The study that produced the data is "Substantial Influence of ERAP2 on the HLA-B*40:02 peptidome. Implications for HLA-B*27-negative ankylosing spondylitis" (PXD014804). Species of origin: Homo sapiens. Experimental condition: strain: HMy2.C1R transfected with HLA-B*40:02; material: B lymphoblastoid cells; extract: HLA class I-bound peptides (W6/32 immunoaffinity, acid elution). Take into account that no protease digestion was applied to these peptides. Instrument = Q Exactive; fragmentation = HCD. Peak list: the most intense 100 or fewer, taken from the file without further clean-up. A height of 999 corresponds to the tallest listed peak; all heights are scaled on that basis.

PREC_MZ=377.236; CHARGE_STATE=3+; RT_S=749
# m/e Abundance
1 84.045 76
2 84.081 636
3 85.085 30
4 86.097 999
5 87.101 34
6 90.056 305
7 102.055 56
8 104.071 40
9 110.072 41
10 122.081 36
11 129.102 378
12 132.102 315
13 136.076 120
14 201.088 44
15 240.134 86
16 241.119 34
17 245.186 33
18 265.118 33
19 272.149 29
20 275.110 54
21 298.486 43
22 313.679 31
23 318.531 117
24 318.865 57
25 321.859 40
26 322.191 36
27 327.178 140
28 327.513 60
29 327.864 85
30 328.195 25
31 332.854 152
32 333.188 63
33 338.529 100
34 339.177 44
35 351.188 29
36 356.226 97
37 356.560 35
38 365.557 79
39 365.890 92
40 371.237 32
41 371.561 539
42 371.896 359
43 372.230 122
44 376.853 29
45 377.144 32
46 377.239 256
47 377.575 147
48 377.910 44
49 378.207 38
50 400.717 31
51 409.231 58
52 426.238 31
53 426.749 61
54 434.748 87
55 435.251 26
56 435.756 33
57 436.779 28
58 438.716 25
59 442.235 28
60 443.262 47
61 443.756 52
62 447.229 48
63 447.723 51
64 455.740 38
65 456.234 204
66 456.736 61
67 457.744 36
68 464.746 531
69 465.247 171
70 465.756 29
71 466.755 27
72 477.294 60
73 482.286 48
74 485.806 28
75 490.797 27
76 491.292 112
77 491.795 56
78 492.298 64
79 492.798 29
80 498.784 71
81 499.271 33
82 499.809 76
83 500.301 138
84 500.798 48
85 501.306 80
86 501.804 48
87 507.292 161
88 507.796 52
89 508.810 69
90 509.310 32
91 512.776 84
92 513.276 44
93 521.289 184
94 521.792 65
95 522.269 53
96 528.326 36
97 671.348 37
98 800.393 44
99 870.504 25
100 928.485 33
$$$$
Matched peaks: 132.102 = y1 +L; 245.186 = y2 +I; 436.779 = y7++; 443.262 = b7++; 499.809 = b8++ +I; 240.134 = b2-H2O; 241.119 = b2-NH3; 313.679 = b5-NH3++; 434.748 = b7-NH3++; 490.797 = b8-H2O++; 491.292 = b8-NH3++; 371.237 = precursor-H2O+++; 371.561 = precursor-NH3+++; 377.239 = precursor+++; 84.045 = imm E-H2O; 84.081 = imm K-NH3; 86.097 = imm L/I; 102.055 = imm E; 85.085 = imm K-NH3 13C; 87.101 = imm L/I 13C; 371.896 = precursor-NH3+++ 13C; 372.230 = precursor-NH3+++ 13C2; 377.575 = precursor+++ 13C; 377.910 = precursor+++ 13C2; 435.251 = b7-NH3++ 13C; 491.795 = b8-NH3++ 13C; 492.298 = b8-NH3++ 13C2; 492.798 = b8-NH3++ 13C3
Call: KEKEKNKIL (0.95)
Modifications: none | Molecular formula: C50H92N14O15 | Calculated monoisotopic mass: 1128.6867 Da | Backbone bonds with an ion: 3 of 8 | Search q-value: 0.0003 | Measured neutral mass: 1128.686 Da